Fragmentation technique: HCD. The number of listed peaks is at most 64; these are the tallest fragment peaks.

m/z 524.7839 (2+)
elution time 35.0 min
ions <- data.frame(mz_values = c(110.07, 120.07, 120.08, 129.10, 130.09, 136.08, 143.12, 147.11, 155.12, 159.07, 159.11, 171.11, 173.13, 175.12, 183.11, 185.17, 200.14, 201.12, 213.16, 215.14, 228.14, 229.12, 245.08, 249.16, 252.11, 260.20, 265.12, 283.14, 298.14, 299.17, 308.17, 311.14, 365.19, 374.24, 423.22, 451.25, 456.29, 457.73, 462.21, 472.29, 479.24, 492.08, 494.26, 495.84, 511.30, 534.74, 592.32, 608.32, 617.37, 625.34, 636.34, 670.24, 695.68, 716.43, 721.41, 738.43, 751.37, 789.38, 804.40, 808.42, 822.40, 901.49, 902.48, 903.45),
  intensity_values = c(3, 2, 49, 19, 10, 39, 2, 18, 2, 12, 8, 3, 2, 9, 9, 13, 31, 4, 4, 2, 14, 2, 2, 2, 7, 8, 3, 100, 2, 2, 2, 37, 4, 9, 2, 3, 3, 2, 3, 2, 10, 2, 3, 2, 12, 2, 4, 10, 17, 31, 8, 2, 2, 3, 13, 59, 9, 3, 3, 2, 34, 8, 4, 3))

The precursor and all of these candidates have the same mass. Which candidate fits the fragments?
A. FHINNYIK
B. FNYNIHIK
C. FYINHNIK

C: FYINHNIK. Matches among the b and y ions: 5 for A, 5 for B and 10 for C.

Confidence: 99%
Assigned peaks:
a2	283.14
y6	738.43
imm(F)	120.08
imm(Y)	136.08
b2	311.14
internal-IN-CO	200.14
y5	625.34
y1-H2O	129.10
y1	147.11
internal-IN	228.14
y6-NH3	721.41
y4	511.30
y1-NH3	130.09
y5-NH3	608.32
internal-INHN	479.24
y3	374.24
y2	260.20
y7	901.49
internal-NH	252.11
internal-INH	365.19
b6	789.38
y7^2+	451.25
imm(H)	110.07